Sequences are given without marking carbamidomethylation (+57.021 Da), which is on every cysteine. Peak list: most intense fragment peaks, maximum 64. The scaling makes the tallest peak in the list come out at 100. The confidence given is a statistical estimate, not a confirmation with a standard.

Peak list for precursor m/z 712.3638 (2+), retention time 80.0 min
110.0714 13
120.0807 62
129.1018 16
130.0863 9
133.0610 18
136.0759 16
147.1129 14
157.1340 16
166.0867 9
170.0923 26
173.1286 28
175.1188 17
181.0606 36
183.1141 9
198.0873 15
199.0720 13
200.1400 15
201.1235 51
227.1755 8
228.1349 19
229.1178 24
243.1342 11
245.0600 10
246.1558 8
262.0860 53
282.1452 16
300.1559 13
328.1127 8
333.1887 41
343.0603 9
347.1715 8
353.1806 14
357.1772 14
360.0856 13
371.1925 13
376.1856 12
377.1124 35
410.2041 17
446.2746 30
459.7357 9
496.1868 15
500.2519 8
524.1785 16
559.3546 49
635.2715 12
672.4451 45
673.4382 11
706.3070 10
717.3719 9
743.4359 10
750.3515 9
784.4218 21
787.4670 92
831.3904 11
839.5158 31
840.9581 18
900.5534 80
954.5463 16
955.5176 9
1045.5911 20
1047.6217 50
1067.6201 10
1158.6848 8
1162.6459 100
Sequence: NM[Oxidation]DFLDILLSAR [confident]
Modifications: oxidation on M2 | Precursor mass error: -3.3 ppm | Explained intensity: 60% | Bond coverage: 10 of 11 | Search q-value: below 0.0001 | Neutral mass: 1422.713 Da
Peak labels:
  120.0807 Imm-F
  173.1286 internal LS-CO
  175.1188 y1
  183.1141 internal LS-H2O
  198.0873 b2-CH4SO
  201.1235 internal LS
  227.1755 internal IL
  229.1178 internal LD
  245.0600 b2-NH3
  246.1558 y2
  262.0860 b2
  333.1887 y3
  360.0856 b3-NH3
  376.1856 internal DFL
  377.1124 b3
  446.2746 y4
  496.1868 a4
  524.1785 b4
  559.3546 y5
  672.4451 y6
  787.4670 y7
  900.5534 y8
  1047.6217 y9
  1162.6459 y10

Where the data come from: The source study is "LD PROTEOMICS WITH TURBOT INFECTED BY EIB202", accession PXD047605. organism=Scophthalmus maximus. Experimental condition: material: liver lipid droplets; time: 48 hours post-injection; treatment: PBS injection (control). The peptides come from proteins digested with trypsin. Measured on Q Exactive HF (HCD).